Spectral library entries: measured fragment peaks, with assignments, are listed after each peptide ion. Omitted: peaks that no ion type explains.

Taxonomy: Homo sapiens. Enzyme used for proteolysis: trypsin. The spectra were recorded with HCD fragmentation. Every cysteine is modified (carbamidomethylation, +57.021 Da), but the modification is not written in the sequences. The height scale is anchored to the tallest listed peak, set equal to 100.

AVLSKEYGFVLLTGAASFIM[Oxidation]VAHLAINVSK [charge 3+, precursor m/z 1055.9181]
120.080; 56 (immonium F) / 129.102; 70 (y1-H2O) / 143.117; 50 (a2) / 147.112; 39 (y1) / 171.112; 73 (b2) / 216.134; 100 (y2-H2O) /
234.144; 78 (y2) / 333.212; 41 (y3) / 371.226; 35 (b4) / 447.253; 44 (y4) / 467.227; 32 (int YGFV) / 547.791; 37 (b10(2+)) /
560.333; 47 (y5) / 610.349; 30 (b6-H2O) / 628.365; 70 (b6) / 631.371; 62 (y6) / 660.872; 21 (b12(2+)) / 744.453; 31 (y7) /
881.507; 65 (y8) / 952.543; 45 (y9) / 995.514; 71 (b9) / 1066.581; 21 (a10) / 1094.583; 96 (b10) / 1198.635; 40 (y11) /
1207.671; 75 (b11) / 1320.724; 44 (b12) / 1351.740; 30 (b26-NH3(2+)) / 1408.724; 49 (b27-NH3(2+))
Probability correct: 99%

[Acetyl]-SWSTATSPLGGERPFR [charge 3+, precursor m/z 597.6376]
120.082; 9 (immonium F) / 130.052; 3 (b1) / 159.093; 100 (immonium W) / 175.121; 13 (y1) / 298.121; 31 (b2-H2O) / 316.133; 11 (b2) /
385.154; 13 (b3-H2O) / 403.164; 4 (b3) / 419.244; 11 (y3) / 486.203; 12 (b4-H2O) / 506.281; 7 (y9-NH3(2+)) / 514.791; 35 (y9(2+)) /
557.242; 6 (b5-H2O) / 558.309; 27 (y10(2+)) / 575.344; 3 (y4) / 600.322; 3 (y11-NH3(2+)) / 608.832; 81 (y11(2+)) / 635.344; 8 (y12-H2O(2+)) /
644.350; 96 (y12(2+)) / 685.868; 11 (y13-H2O(2+)) / 686.372; 11 (y13-H2O(2+) 13C) / 694.874; 86 (y13(2+)) / 729.386; 11 (y14-H2O(2+)) / 738.391; 75 (y14(2+)) /
801.409; 12 (y7-NH3) / 822.921; 9 (y15-NH3(2+)) / 914.496; 3 (y8-NH3) / 1011.548; 9 (y9-NH3) / 1028.564; 3 (y9)
Probability correct: 99%

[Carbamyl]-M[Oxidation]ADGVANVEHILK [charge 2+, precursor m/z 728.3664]
110.072; 24 (immonium H) / 129.102; 50 (y1-H2O) / 130.087; 30 (y1-NH3) / 147.113; 39 (y1) / 163.054; 12 (a1) / 191.048; 100 (b1) /
260.196; 20 (y2) / 262.084; 12 (b2) / 373.283; 6 (y3) / 377.109; 7 (b3) / 380.195; 8 (int EHI) / 434.133; 11 (b4) /
510.339; 13 (y4) / 533.196; 7 (b5) / 639.382; 8 (y5) / 852.487; 22 (y7) / 923.529; 46 (y8)
Probability correct: 99%

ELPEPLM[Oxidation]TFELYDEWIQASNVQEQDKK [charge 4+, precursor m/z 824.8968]
120.081; 67 (immonium F) / 136.076; 45 (immonium Y) / 159.092; 24 (immonium W) / 199.108; 18 (int PE-CO) / 215.139; 100 (a2) / 221.128; 19 (int TF-CO) /
225.124; 22 (b2-H2O) / 227.103; 73 (int PE) / 243.134; 34 (b2) / 245.077; 9 (int DE) / 249.123; 13 (int TF) / 275.208; 35 (y2) /
277.118; 13 (int FE) / 279.098; 13 (int YD) / 322.176; 17 (b3-H2O) / 324.156; 10 (int PEP) / 358.180; 27 (int PLM[Oxidation]) / 378.167; 10 (int TFE) /
408.141; 9 (int YDE) / 431.155; 10 (int DEW) / 437.240; 19 (int LPEP) / 451.218; 10 (b4-H2O) / 459.227; 10 (int PLM[Oxidation]T) / 469.230; 16 (b4) /
518.293; 9 (y4) / 573.789; 8 (y10(2+)) / 584.275; 29 (int PEPLM[Oxidation]) / 629.309; 13 (y11-NH3(2+)) / 637.820; 15 (y11(2+)) / 647.336; 9 (y5) /
661.355; 11 (b6-H2O) / 685.323; 16 (int PEPLM[Oxidation]T) / 694.363; 34 (y12(2+)) / 735.339; 21 (int PLM[Oxidation]TFE) / 775.393; 10 (y6) / 787.402; 32 (y13(2+)) /
851.924; 22 (y14(2+)) / 909.439; 68 (y15(2+)) / 927.453; 14 (b8) / 990.970; 64 (y16(2+)) / 1047.512; 34 (y17(2+)) / 1074.516; 16 (b9) /
1103.527; 11 (y18-NH3(2+)) / 1112.033; 32 (y18(2+)) / 1112.534; 48 (y18(2+) 13C) / 1146.580; 16 (y10) / 1203.560; 15 (b10) / 1274.642; 12 (y11)
Probability correct: 99%

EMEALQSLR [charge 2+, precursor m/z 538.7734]
101.072; 10 (immonium Q) / 102.056; 76 (a1) / 104.053; 18 (immonium M) / 157.134; 46 (int AL-CO) / 158.093; 18 (y1-NH3) / 173.093; 9 (int EA-CO) /
173.129; 10 (int SL-CO) / 175.119; 68 (y1) / 183.113; 22 (int SL-H2O) / 185.128; 46 (int AL) / 201.087; 32 (int EA) / 201.124; 41 (int SL) /
233.096; 55 (a2) / 242.150; 11 (int LQ) / 243.080; 51 (b2-H2O) / 261.091; 21 (b2) / 288.204; 23 (y2) / 372.123; 55 (b3-H2O) /
375.236; 57 (y3) / 443.160; 23 (b4-H2O) / 486.271; 18 (y4-NH3) / 503.294; 96 (y4) / 616.378; 93 (y5) / 687.415; 100 (y6) /
798.453; 17 (y7-H2O) / 799.434; 10 (y7-NH3) / 816.459; 88 (y7)
Probability correct: 99%

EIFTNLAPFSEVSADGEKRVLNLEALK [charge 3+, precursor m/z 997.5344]
120.081; 74 (immonium F) / 129.103; 8 (y1-H2O) / 200.140; 7 (int NL-CO) / 215.140; 59 (a2) / 216.099; 19 (int TN) / 217.134; 18 (int PF-CO) /
221.129; 11 (int FT-CO) / 225.124; 11 (b2-H2O) / 228.135; 17 (int NL) / 231.114; 24 (int FT-H2O) / 243.135; 29 (b2) / 245.129; 10 (int PF) /
249.124; 13 (int FT) / 299.172; 10 (int NLA) / 329.184; 16 (int TNL) / 331.236; 14 (y3) / 345.155; 12 (int FTN-H2O) / 363.167; 16 (int FTN) /
372.191; 16 (b3-H2O) / 460.279; 8 (y4) / 461.203; 15 (int PFSE) / 473.241; 16 (b4-H2O) / 476.250; 12 (int IFTN) / 560.269; 15 (int PFSEV) /
573.362; 7 (y5) / 587.282; 12 (b5-H2O) / 588.272; 10 (b5-NH3) / 685.414; 9 (y12(2+)) / 687.407; 9 (y6) / 700.370; 31 (b6-H2O) /
718.375; 9 (b6) / 772.390; 9 (b7-NH3) / 800.488; 7 (y7) / 871.495; 9 (y16(2+)) / 1092.599; 12 (y20-H2O(2+)) / 1093.081; 17 (y20-NH3(2+)) /
1101.596; 100 (y20(2+)) / 1128.107; 10 (y21-H2O(2+)) / 1137.118; 45 (y21(2+)) / 1183.754; 11 (y10) / 1193.657; 10 (y22(2+)) / 1250.686; 8 (y23(2+)) /
1369.823; 36 (y12)
Probability correct: 99%